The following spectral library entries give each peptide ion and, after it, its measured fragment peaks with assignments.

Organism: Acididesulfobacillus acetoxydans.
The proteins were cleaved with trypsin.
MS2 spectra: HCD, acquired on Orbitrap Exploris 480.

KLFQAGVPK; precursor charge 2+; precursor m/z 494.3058
101.108 12 a1
129.103 100 y1-H2O
145.098 31
147.114 20 y1
157.134 10
173.093 23
197.166 10
226.156 20 y2-H2O
228.136 6 int. AGV
242.189 6 b2
244.167 100 y2
276.137 9 int. FQ
286.179 5
294.183 21
356.195 6 int. QAGV
407.736 6
409.212 5
443.257 5
471.294 9 y5
475.269 8
485.795 15 prec-NH3^2
503.264 13
520.289 5
538.310 6
599.354 10 y6
616.362 7
645.374 10 b6
693.368 11
699.421 5
700.367 10
701.375 24
716.451 17 a7
726.438 5 b7-H2O
727.417 13 b7-NH3
744.444 43 b7
746.423 51 y7
760.421 10
803.436 8
814.457 26
859.509 32 y8
Assignment confidence: 99%

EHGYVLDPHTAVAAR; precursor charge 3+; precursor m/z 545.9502
110.072 38 imm. H
129.103 58
136.076 19 imm. Y
166.062 19
175.120 47 y1
201.124 39 int. LD-CO
211.120 24
221.102 17
229.119 27 int. LD
235.120 66 int. PH
249.100 24 b2-H2O
267.111 33 b2
331.211 72
354.203 30 y7-H2O^2
363.208 39 y7^2
402.730 52 y8-H2O^2
411.736 80 y8^2
416.239 22
433.221 19
441.191 16
469.182 24 b4-H2O
487.197 17 b4
487.301 29 y5
488.275 27
537.294 27
561.272 25
570.339 20 y6-H2O
588.350 94 y6
604.306 16
725.410 16 y7
761.398 100
796.362 22 b7-H2O
814.370 21
818.416 18
822.443 42
823.430 23
862.438 52
864.464 34
892.451 17
917.482 17
Assignment confidence: 99%

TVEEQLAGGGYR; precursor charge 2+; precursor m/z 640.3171
129.103 25
143.119 81
147.114 13
157.134 26 int. LA-CO
171.114 81
173.129 100 a2
175.120 11 y1
185.129 25 int. LA
197.130 12
201.124 40 b2
202.083 12
226.119 10
242.151 80
256.167 13
313.190 10 int. QLA
330.168 12 b3
369.144 15 int. EEQ-H2O
387.154 11 int. EEQ
389.253 26
488.320 13
509.249 57 y5
580.286 82 y6
596.807 13
601.407 16
612.310 9
679.852 10
693.370 49 y7
711.851 22
715.370 12
716.438 11
747.373 25
750.890 15
782.889 34
821.430 41 y8
844.501 9
950.475 39 y9
1062.501 10
1079.517 91 y10
1105.578 10
1192.605 17
Assignment confidence: 90%

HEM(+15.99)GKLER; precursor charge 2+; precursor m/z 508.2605
110.072 87 imm. H
115.088 7
129.103 21
130.088 7
138.067 5
143.083 7
147.114 11
175.120 26 y1
239.116 21 a2
249.101 7 b2-H2O
267.111 33 b2
385.176 5
434.717 9
435.212 6
458.251 6
462.748 8
467.255 5
476.257 100 prec-CH4SO^2
487.277 13
490.257 10
498.759 21
499.260 33 prec-H2O^2
499.769 33
500.745 4
529.281 7
558.304 12
602.369 10 y5
629.310 5
685.404 43 y6-CH4SO
731.380 7 y6-H2O
743.383 12
749.398 20 y6
776.422 7
814.448 31 y7-CH4SO
841.447 10
860.454 5
868.422 5
872.442 5
877.468 11
878.451 22 y7
Assignment confidence: 90%